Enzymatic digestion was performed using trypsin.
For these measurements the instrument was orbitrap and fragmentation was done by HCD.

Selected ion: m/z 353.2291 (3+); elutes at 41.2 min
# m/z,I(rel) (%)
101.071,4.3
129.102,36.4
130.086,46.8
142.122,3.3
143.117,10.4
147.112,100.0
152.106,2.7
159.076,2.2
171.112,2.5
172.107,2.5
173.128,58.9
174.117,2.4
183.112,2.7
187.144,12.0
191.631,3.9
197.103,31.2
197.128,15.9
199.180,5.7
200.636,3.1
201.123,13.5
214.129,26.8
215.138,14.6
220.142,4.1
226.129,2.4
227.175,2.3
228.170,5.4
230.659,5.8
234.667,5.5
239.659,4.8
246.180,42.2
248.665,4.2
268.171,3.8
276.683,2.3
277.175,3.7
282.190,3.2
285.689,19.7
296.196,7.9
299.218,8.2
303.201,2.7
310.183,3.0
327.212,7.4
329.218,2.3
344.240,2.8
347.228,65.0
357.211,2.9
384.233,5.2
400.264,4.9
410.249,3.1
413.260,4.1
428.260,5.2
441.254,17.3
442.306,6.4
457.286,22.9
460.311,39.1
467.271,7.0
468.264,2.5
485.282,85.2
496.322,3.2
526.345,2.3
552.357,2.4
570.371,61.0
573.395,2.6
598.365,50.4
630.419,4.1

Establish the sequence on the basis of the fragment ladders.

The neutral mass calculated from the precursor m/z 353.2291 and charge 3+ is 1056.665 Da.

Series: y; read from: C-terminus; start: water plus a proton (19.018):
y1 147.112: +128.094 = K
y2 246.180: +99.068 = V
y3 347.228: +101.048 = T
y4 460.311: +113.083 = L/I
y5 573.395: +113.084 = L/I
y6 630.419: +57.024 = G
From the end of the y ladder to the whole peptide (MH+): 427.25 = an open gap

b ladder from the N-terminus, baseline proton = 1.007:
b2 214.129: +213.122 = a gap (could be G + R, or N + V, in either order)
b3 327.212: +113.083 = L/I
b4 428.260: +101.048 = T
b5 485.282: +57.022 = G
b6 598.365: +113.083 = L/I

What the steps support is <213.122>LTGLLTVK; they leave the rest open. Any L could be I.

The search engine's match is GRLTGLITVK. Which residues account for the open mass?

GR weighs 213.123, for the gap of 213.122.
Its calculated mass is 1056.666 Da, and the precursor gives 1056.665.

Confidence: 0.99
Matched peaks: 129.102 is y1-H2O; 130.086 is y1-NH3; 143.117 is int GL-CO; 147.112 is y1; 159.076 is int TG; 171.112 is int GL; 173.128 is int TV-CO; 174.117 is y3++; 183.112 is int TV-H2O; 187.144 is int LT-CO; 197.103 is b2-NH3; 197.128 is int LT-H2O; 199.180 is int LI-CO; 201.123 is int TV; 214.129 is b2; 215.138 is int LT; 227.175 is int LI; 228.170 is y2-H2O; 230.659 is y4++; 246.180 is y2; 299.218 is a3; 310.183 is b3-NH3; 327.212 is b3; 329.218 is y3-H2O; 347.228 is y3; 400.264 is a4; 410.249 is b4-H2O; 428.260 is b4; 457.286 is a5; 460.311 is y4; 467.271 is b5-H2O; 485.282 is b5; 570.371 is a6; 573.395 is y5; 598.365 is b6; 630.419 is y6